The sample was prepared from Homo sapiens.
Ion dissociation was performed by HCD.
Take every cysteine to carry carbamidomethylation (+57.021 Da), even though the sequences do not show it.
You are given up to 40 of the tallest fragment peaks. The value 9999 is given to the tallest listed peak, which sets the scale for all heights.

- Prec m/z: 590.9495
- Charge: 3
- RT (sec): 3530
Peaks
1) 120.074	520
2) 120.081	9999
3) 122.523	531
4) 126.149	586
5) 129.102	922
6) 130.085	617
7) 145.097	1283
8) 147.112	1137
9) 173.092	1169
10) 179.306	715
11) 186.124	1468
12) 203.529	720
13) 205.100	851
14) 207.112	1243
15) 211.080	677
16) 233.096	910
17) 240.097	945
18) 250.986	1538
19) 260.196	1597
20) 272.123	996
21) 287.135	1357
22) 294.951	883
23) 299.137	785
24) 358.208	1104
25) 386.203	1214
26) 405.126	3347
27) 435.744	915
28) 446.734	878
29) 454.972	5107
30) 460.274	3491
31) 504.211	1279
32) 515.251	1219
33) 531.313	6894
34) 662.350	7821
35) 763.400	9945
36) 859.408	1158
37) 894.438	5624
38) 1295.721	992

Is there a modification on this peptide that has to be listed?
None to report.

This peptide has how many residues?
16 residues in total.

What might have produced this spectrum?
* ATNVEQSFMTMAAEIK: 0.99

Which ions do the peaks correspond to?
- immonium F, 120.081
- y1-H2O, 129.102
- y1-NH3, 130.085
- a2, 145.097
- y1, 147.112
- b2, 173.092
- int MT-CO, 205.100
- int MT, 233.096
- y2, 260.196
- int AAE, 272.123
- b3, 287.135
- a4, 358.208
- b4, 386.203
- y4, 460.274
- y5, 531.313
- y6, 662.350
- y7, 763.400
- y8, 894.438

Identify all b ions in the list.
b2, b3 and b4.

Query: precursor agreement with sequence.
The theoretical m/z is 590.9515, which gives an error of -3.5 ppm.

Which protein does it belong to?
Ras-related protein Rab-1A (RAB1A, P62820), residues 158 to 173.

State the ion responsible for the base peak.
The ion at m/z 120.081 is immonium F, corresponding to the immonium ion of phenylalanine.